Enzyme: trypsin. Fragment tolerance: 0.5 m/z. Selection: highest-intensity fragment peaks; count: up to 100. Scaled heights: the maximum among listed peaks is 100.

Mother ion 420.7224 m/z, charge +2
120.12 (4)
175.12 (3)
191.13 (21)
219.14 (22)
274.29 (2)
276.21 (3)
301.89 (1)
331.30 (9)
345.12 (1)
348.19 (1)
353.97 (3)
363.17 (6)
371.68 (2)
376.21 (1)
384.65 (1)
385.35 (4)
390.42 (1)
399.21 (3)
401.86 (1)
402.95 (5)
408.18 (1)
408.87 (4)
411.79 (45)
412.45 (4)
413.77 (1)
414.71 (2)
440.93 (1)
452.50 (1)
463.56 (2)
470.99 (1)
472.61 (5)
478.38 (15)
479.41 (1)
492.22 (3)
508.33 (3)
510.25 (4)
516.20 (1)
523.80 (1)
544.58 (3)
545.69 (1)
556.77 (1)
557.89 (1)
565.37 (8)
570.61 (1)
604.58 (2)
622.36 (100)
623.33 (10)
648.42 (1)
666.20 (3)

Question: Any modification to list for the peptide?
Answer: Modifications to report: none.

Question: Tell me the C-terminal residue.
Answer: Arginine, symbol R.

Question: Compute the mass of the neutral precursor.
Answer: It is 839.430 Da, since (m/z − 1.00728) × 2 gives that value.

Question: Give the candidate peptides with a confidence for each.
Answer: AFGSFGVR
Certainty: 0.99

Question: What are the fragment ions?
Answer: y6 at 622.36 | precursor-H2O^2 at 411.79 | b2 at 219.14 | a2 at 191.13 | y4 at 478.38 | y6 isotope at 623.33 | y3 at 331.30 | y5 at 565.37 | b4 at 363.17 | b5 at 510.25 | y7^2 at 385.35 | F immonium at 120.12 | y1 at 175.12 | b5-H2O at 492.22 | b3 at 276.21 | b7 at 666.20 | y4 isotope at 479.41

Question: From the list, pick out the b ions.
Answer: b2, b3, b4, b5 and b7.